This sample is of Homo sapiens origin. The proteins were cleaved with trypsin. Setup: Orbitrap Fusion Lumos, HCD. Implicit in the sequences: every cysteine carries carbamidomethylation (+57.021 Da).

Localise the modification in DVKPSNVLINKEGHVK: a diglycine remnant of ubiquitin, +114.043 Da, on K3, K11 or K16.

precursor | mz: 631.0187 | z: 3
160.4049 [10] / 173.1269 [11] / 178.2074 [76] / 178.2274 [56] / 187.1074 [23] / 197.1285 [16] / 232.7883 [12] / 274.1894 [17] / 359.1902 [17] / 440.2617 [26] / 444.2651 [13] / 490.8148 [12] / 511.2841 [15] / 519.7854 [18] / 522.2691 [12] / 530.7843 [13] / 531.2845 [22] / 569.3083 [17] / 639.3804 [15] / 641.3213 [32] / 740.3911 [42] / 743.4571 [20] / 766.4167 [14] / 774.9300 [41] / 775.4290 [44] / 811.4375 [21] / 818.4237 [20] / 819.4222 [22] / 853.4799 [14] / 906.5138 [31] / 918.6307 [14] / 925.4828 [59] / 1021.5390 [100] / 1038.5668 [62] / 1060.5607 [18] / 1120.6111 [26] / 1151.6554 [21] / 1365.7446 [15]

K11, not K16, is consistent with y4+ at 440.2617 and y5+ at 569.3083. Localization to K11 is in line with b7+ at 740.3911, y7+ at 925.4828 and y8+ at 1038.5668; localization to K3 is not. The modification resides on K11; written in full, DVKPSNVLINK(gg)EGHVK.

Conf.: 0.99
Fragment annotation:
- a2+, 187.1074
- y4+, 440.2617
- y8-NH3++, 511.2841
- y8++, 519.7854
- y5+, 569.3083
- b6+, 641.3213
- b7+, 740.3911
- y13-NH3++, 766.4167
- y13++, 774.9300
- y13++ isotope, 775.4290
- y6+, 811.4375
- b8+, 853.4799
- y7+, 925.4828
- y8-NH3+, 1021.5390
- y8+, 1038.5668
- y9+, 1151.6554